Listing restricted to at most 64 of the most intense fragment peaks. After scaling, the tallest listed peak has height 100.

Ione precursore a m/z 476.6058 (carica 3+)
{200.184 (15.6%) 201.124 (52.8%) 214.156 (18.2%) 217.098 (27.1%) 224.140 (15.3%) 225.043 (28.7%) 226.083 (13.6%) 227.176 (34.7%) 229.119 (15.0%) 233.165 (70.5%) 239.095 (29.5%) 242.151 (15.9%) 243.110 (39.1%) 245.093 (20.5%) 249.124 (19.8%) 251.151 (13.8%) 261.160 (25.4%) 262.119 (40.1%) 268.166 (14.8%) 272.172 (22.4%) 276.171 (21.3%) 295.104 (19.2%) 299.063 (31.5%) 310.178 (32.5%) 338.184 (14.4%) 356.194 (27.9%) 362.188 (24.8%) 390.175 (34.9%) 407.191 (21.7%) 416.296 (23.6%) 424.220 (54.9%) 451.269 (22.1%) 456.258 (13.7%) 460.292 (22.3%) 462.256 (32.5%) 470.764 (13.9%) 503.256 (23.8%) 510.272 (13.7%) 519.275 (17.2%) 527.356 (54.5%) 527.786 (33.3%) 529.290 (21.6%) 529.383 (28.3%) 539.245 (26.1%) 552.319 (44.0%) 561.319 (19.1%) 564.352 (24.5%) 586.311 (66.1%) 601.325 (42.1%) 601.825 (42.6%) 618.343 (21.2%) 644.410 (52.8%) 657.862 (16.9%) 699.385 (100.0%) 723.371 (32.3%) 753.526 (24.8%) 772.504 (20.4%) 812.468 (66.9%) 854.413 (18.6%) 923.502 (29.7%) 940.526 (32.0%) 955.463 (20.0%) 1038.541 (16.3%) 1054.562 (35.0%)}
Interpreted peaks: y2 +YK 310.178 | y3 +N 424.220 | y4 +K 552.319 | y5 +F 699.385 | y6 +L 812.468 | y7 +Q 940.526 | y7 2+ 470.764 | y8 +N 1054.562 | y8 2+ 527.786 | y9 2+ +F 601.325 | y10 2+ +L 657.862 | b2 +IL 227.176 | y3-NH3 407.191 | y7-NH3 923.502 | y7-NH3 2+ 462.256 | y8-NH3 2+ 519.275 | int(NQL) 356.194 | int(FNQ) 390.175 | y9 2+ 13C 601.825
First choice: ILFNQLFKNYK, 99%
PTMs: none
Chemical formula: C70H106N16O16
Theoretical neutral mass: 1426.7973 Da
Mass error: -1.2 ppm
Share of listed intensity explained: 38%
Bond coverage: 9 of 10
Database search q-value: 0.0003
Source protein: Apolipophorin isoform X1 (LOC113521068, A0A6J1X726)
Protein positions: 1230-1240
Organism: Galleria mellonella
Order not shown by the fragments: Y10-K11
Probably mixed in: QLGEEINSDFKDILKR (4+), giving b2 242.151 | y3 416.296 | y4 529.383 | y5 644.410 | y6 772.504

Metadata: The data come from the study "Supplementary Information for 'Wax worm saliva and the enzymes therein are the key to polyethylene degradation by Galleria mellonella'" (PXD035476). The sample analysed here came from Galleria mellonella. Sample details: material: saliva; time: larva; medium: beeswax. The proteins were cleaved with trypsin. Measurements were performed with Q Exactive HF as the instrument.